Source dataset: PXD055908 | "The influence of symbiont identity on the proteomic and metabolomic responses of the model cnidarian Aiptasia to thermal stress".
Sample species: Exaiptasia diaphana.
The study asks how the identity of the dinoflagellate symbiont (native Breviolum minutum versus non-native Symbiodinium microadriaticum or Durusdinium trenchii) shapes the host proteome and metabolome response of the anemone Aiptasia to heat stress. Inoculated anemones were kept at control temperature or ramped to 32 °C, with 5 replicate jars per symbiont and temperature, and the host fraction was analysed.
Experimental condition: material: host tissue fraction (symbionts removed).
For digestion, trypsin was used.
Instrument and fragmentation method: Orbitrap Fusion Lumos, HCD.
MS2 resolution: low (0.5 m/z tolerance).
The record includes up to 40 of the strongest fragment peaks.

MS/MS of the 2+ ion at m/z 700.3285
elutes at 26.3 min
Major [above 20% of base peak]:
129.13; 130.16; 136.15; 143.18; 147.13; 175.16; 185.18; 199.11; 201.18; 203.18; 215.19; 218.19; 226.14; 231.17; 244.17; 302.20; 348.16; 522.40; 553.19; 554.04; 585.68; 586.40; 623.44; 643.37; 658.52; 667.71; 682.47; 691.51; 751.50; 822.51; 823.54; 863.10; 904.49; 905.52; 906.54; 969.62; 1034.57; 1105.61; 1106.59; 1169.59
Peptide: TEAEM(ox)AQTYALR
Estimated confidence: confident, 99%
Modifications: oxidation on M5
Mass error: -1.8 ppm
Share of listed intensity explained: 41%
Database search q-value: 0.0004
From protein: Mitochondrial import receptor subunit TOM70 (A0A913XK74)
Taxon: Exaiptasia diaphana
Measured neutral mass: 1398.642 Da
Explained peaks: 822.51 -> y(7)+, 231.17 -> b(2)+, 585.68 -> y(10)++, 203.18 -> a(2)+, 623.44 -> y(5)+, 751.50 -> y(6)+, 175.16 -> y(1)+, 969.62 -> y(8)+, 691.51 -> p-H2O++, 136.15 -> imm(Y), 823.54 -> y(7)+ M+1, 302.20 -> b(3)+, 1169.59 -> y(10)+, 522.40 -> y(4)+